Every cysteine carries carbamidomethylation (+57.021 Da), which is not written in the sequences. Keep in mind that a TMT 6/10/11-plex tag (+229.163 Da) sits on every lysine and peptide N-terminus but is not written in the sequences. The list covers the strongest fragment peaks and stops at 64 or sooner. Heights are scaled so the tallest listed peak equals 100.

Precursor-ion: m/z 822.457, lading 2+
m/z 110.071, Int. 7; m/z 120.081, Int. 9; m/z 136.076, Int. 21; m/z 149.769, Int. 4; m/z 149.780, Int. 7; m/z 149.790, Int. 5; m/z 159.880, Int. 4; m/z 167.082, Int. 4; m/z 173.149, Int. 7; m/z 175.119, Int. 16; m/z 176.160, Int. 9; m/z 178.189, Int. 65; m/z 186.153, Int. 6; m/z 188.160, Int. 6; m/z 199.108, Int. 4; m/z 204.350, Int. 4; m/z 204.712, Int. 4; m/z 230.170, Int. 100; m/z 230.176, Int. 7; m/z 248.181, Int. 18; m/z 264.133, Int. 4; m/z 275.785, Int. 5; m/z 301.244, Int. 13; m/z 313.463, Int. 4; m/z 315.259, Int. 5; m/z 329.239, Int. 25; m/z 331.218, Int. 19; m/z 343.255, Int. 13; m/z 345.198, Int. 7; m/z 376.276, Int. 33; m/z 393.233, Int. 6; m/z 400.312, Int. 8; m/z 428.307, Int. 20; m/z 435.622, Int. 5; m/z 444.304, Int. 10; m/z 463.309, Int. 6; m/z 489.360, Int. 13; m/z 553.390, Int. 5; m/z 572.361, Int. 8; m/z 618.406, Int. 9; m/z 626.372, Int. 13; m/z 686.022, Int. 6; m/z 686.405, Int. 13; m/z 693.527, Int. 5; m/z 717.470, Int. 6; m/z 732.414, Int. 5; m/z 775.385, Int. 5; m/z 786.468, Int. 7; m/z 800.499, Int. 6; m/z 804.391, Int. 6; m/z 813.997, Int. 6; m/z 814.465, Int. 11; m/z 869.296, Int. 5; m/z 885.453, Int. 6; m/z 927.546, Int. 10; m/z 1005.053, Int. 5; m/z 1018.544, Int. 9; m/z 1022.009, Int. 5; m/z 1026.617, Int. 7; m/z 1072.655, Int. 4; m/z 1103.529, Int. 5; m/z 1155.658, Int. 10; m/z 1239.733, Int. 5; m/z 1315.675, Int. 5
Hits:
1. VVLW(diox)GSDYSK: 90%
Molecular formula: C70[13C]8H120N14[15N]2O22 | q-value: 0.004 | Precursor neutral mass: 1642.899 Da
Matched peaks:
* 136.076 = immonium Y
* 230.170 = intact tag
* 301.244 = a1
* 329.239 = b1
* 376.276 = y1
* 400.312 = a2
* 428.307 = b2
* 463.309 = y2
* 626.372 = y3
* 885.453 = y6
* 1018.544 = b7
* 1103.529 = y7
* 1315.675 = y9

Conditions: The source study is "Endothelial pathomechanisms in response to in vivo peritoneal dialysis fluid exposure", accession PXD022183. The sample was taken from Homo sapiens. The study examines how exposure to conventional glucose-based peritoneal dialysis fluid changes the proteome of peritoneal vascular endothelium. Omental arterioles were micro-dissected from biopsies of children on peritoneal dialysis and of age-matched controls with normal renal function, then compared by TMT multiplexed proteomics; a parallel in vitro endothelial cell model tested dialysis fluid with and without alanyl-glutamine. Proteins were subjected to digestion with trypsin. Peptides were fragmented with HCD and the spectra were recorded on Q Exactive.